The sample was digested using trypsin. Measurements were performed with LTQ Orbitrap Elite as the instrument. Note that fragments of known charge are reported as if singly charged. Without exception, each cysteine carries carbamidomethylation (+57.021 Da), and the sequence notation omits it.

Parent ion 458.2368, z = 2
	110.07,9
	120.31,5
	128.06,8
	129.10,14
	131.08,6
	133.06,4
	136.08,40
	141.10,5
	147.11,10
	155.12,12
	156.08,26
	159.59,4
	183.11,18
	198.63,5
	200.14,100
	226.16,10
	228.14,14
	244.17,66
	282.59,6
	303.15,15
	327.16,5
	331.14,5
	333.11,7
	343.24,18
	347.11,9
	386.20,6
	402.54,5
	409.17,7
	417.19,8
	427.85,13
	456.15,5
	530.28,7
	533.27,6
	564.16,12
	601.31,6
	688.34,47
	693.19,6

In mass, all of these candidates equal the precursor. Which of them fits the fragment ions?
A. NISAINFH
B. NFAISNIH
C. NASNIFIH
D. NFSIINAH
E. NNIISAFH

A
The counts of b and y ions that match are 8 for A, 2 for B, 1 for C, 1 for D and 2 for E.

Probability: 0.99
Peak labels:
- y1, 156.08
- y2, 303.15
- y3, 417.19
- y4, 530.28
- y5, 601.31
- y6, 688.34
- b2, 228.14
- b4, 386.20
- a2, 200.14
- imm(H), 110.07